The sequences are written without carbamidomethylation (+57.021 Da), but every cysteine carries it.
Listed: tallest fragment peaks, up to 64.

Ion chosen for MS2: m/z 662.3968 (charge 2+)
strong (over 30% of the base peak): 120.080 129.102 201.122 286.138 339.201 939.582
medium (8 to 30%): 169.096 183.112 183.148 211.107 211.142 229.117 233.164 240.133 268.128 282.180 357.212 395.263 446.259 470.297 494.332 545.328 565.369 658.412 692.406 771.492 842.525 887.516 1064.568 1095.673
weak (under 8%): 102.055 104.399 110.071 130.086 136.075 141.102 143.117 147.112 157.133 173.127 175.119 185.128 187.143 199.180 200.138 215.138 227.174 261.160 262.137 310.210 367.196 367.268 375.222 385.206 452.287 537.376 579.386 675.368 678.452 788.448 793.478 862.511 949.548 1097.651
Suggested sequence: Q(+0.98)VGVPALLVALN(+0.98)K
Posterior probability: 99%
Molecular formula: C61H106N14O18 | Precursor mass error: -1.4 ppm | Neutral mass: 1322.779 Da | Residues the ladder does not order: Q1-V2
Peak assignments: 147.11 = y1, 262.14 = y2, 375.22 = y3, 446.26 = y4, 545.33 = y5, 658.41 = y6, 771.49 = y7, 842.53 = y8, 939.58 = y9, 470.30 = y9++, 1095.67 = y11, 229.12 = b2, 286.14 = b3, 385.21 = b4, 129.10 = y1-H2O, 130.09 = y1-NH3, 357.21 = y3-H2O, 211.11 = b2-H2O, 268.13 = b3-H2O, 367.20 = b4-H2O, 102.06 = a1, 201.12 = a2, 141.10 = int(PA-CO), 157.13 = int(AL-CO), 169.10 = int(PA), 185.13 = int(AL), 199.18 = int(LL-CO), 227.17 = int(LL), 282.18 = int(PAL), 395.26 = int(PALL), 494.33 = int(PALLV), 565.37 = int(PALLVA)

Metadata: The protease here was trypsin. Tandem mass spectra were obtained on Q Exactive Plus by means of HCD fragmentation.